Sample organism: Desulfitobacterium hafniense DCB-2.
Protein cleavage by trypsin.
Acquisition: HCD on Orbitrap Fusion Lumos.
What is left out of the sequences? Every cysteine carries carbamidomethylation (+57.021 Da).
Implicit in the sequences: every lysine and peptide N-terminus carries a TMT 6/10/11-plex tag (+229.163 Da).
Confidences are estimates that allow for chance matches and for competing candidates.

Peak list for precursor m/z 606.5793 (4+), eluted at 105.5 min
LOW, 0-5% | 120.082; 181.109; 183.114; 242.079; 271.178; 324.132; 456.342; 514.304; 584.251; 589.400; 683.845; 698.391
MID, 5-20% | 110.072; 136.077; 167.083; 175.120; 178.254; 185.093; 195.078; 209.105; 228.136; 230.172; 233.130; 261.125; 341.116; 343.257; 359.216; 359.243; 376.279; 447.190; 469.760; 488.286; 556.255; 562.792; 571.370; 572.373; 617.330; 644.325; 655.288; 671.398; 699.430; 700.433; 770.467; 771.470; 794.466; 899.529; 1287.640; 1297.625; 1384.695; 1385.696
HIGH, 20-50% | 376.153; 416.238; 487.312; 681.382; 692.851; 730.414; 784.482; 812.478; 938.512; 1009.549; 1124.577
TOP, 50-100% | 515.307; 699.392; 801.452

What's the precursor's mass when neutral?
The value is 2422.288 Da, the product of (m/z − 1.00728) and 4.

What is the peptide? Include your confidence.
1. EGVPSIINPYDAHALEEAIR, firm, 99%

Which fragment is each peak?
y1: 175.120
y3: 359.243
y4: 488.286
y5: 617.330
y6: 730.414
y7: 801.452
y8: 938.512
y8 2+: 469.760
y9: 1009.549
y10: 1124.577
y10 2+: 562.792
y11: 1287.640
y11 2+: 644.325
y12: 1384.695
y12 2+: 692.851
b1: 359.216
b2: 416.238
b3: 515.307
b5: 699.392
b6: 812.478
y2-NH3: 271.178
y12-H2O 2+: 683.845
b5-H2O: 681.382
b6-H2O: 794.466
a3: 487.312
a5: 671.398
a6: 784.482
int(PS-H2O): 167.083
int(AH-CO): 181.109
int(PS): 185.093
int(AH): 209.105
int(IN): 228.136
int(PY-CO): 233.130
int(PY): 261.125
int(DAH): 324.132
int(PYD): 376.153
int(PYDA): 447.190
int(PYDAH): 584.251
int(PYDAHA): 655.288
H immonium: 110.072
Y immonium: 136.077
intact tag: 230.172
y12 iso1: 1385.696

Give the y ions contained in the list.
y1, y3, y4, y5, y6, y7, y8, y9, y10, y11 and y12.

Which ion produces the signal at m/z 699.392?
The m/z 699.392 peak is b5, meaning the first 5 residues (EGVPS), charge 1+.

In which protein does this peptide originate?
Electron transfer flavoprotein small subunit (Dhaf_2776, B8FX81), residues 28 to 47.